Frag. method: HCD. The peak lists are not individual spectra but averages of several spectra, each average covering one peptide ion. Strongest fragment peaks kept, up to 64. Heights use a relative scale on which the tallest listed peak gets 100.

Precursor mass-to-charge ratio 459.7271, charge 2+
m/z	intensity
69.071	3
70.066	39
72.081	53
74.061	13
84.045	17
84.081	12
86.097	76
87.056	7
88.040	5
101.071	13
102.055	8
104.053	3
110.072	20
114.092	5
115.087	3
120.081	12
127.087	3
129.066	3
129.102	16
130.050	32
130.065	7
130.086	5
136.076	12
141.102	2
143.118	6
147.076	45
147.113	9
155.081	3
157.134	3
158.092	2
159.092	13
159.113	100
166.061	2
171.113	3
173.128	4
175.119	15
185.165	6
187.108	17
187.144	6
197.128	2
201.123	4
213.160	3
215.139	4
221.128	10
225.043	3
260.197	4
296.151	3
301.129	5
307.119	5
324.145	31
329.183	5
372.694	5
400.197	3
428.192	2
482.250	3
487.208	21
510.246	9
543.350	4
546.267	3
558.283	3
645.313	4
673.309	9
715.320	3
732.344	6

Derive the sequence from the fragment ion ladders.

Precursor m/z 459.7271 at 2+ works out to 917.440 Da neutral mass.

The y ions, taken from the C-terminus, build up from water plus a proton (19.018):
y1 147.076: +128.058 = Q
y? 546.267: +399.191 = an unresolved gap
y? 732.344: +186.077 = W
Spacing between the final y ion and MH+: 186.10 = a gap that may be S + V (this step gives no order)

b ladder (N-terminus first), start = proton (1.007):
b2 187.108: +186.101 = a gap that may be S + V (this step gives no order)
b4 510.246: +323.138 = a gap that may be H + W (this step gives no order)
b5 673.309: +163.063 = Y
Last b -> MH+ - H2O (whole peptide): 227.13 = a gap that may be A + R, or L/I + N, or Q + V (this step gives no order)

Between the cleavages of b 510.246 and y 546.267, by the precursor mass: 137.06 = H
Between the cleavages of b 673.309 and y 147.076, by the precursor mass: 99.07 = V

What the steps support is [186.101 Da]WHYVQ; they leave the rest open.

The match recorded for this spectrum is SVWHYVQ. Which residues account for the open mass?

Gap 186.101 -> SV (186.100)
Total: 917.440 Da calculated, 917.440 Da from the precursor.

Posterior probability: 99%
Peaks accounted for: imm. V 72.081, imm. Q-NH3 84.045, imm. Q 101.071, imm. H 110.072, y1-H2O 129.066, y1-NH3 130.050, imm. Y 136.076, y1 147.076, imm. W 159.092, a2 159.113, b2 187.108, WH-CO internal 296.151, HY internal 301.129, WH internal 324.145, HYV internal 400.197, a4 482.250, WHY internal 487.208, b4 510.246, y4 546.267, a5 645.313, b5 673.309, y5-NH3 715.320, y5 732.344